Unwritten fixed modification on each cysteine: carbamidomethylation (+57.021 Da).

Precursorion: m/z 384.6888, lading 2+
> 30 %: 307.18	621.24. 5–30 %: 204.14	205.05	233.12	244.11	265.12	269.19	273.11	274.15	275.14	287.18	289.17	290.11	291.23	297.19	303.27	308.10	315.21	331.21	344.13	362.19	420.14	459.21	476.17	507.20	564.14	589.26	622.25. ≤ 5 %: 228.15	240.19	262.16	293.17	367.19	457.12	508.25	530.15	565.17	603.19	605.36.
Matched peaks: 307.18 (y2 +CK); 420.14 (y3 +I); 507.20 (y4 +S); 564.14 (y5 +G); 621.24 (y6 +G); 205.05 (b2 +FG); 262.16 (b3 +G); 622.25 (b6 +SIC); 289.17 (y2-H2O); 603.19 (y6-H2O); 244.11 (b3-H2O); 565.17 (y5 isotope)
Best hit: FGGSICK
ID confidence: 99%
Competing matches: -
Mods: only the fixed ones; Chemical formula: C33H53N9O10S; Calculated mass: 767.3636 Da; Precursor error: -0.7 ppm; Explained intensity: 52%; Cleavages seen: 6 of 6; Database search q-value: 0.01; Neutral mass: 767.363 Da

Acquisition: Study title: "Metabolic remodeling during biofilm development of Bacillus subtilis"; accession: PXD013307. The material is from Bacillus subtilis subsp. subtilis NCIB 3610 = ATCC 6051 = DSM 10. Sample conditions: strain: NCIB 3610; material: pellicle biofilm cells; time: 28 h. Proteins were proteolysed with trypsin. Which fragmentation method? HCD. Expect fragment mass errors of up to 0.5 m/z.